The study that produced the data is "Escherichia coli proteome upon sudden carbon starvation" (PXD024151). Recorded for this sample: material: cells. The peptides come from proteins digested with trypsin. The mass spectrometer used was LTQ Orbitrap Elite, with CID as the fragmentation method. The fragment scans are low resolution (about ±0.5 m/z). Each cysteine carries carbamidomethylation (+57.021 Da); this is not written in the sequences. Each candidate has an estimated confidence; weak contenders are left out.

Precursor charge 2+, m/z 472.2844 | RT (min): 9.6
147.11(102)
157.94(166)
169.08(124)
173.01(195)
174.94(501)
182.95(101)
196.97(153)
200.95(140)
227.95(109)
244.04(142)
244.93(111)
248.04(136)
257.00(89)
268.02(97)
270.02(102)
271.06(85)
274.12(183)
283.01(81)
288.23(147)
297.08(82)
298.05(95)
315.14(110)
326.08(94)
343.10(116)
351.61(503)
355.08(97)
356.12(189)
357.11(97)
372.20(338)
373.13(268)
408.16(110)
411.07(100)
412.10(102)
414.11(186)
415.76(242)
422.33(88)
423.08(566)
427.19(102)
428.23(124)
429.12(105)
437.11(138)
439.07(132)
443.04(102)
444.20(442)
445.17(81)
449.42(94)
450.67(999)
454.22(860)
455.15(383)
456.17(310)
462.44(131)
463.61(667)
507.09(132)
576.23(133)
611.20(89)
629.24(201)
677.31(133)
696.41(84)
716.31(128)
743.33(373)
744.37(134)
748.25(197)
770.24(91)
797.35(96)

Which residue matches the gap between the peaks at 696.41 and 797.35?
The two peaks differ by 100.94; this matches threonine (T), residue mass 101.05.

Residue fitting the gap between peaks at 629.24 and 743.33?
The gap amounts to 114.09; the matching residue is asparagine (N) at residue mass 114.04.

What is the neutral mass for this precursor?
942.554 Da, the result of (m/z minus 1.00728) times 2.

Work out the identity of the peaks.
[(147.11, "y1"), (248.04, "y2"), (444.20, "y4"), (629.24, "y6"), (743.33, "y7"), (415.76, "y8²⁺"), (200.95, "b2"), (315.14, "b3"), (696.41, "b7"), (797.35, "b8"), (182.95, "b2-H2O"), (297.08, "b3-H2O"), (298.05, "b3-NH3"), (355.08, "b4-NH3"), (173.01, "a2"), (372.20, "b4 or y7²⁺"), (463.61, "parent-H2O²⁺"), (445.17, "y4 13C"), (744.37, "y7 13C")]

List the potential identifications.
LSNGKPVTK [confident]

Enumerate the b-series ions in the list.
b2, b3, b7 and b8.

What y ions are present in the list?
y1, y2, y4, y6, y7 and y8.

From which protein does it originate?
Malate synthase A (aceB, P08997), residues 468 to 476.

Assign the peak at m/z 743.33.
m/z 743.33 is identified as y7, representing the last 7 residues (NGKPVTK), charge 1+.